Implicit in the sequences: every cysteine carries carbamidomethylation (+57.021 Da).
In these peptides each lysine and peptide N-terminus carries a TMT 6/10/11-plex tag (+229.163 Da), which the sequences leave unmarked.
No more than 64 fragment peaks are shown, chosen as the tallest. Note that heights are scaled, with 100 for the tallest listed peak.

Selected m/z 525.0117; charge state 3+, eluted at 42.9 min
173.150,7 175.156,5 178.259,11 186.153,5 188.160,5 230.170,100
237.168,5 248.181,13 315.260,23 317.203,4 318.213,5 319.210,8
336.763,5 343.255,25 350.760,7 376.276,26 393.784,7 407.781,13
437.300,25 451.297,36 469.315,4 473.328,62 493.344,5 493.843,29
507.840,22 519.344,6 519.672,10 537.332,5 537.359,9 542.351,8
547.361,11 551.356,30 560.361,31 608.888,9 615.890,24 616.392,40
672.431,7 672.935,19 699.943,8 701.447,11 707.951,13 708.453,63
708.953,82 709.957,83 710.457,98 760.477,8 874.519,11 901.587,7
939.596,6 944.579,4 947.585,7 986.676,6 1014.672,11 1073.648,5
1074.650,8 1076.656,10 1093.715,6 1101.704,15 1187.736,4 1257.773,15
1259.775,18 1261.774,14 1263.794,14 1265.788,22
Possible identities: {"IHGVGFKK": 0.90}
Modified residues: only the fixed ones
Chemical formula: C66[13C]12H128N15[15N]3O15
Theoretical neutral mass: 1572.0120 Da
Explained intensity: 18%
Backbone bonds with an ion: 5 of 7
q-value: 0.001
Observed mass: 1572.013 Da
Identified fragments:
whole tag 230.170
a1 315.260
b1 343.255
y1 376.276
y4++ 469.315
b3 537.332
y6++ 547.361
y7++ 615.890
y6 1093.715

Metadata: Species of origin: Cricetulus griseus. Sample details: tmt channels: CHO-K1-IgG cells, CHL-YN-IgG cells, lung tissue (triplicates); fraction: 23. Protein digestion was performed with trypsin. MS/MS on Orbitrap Fusion Lumos, fragmentation by HCD.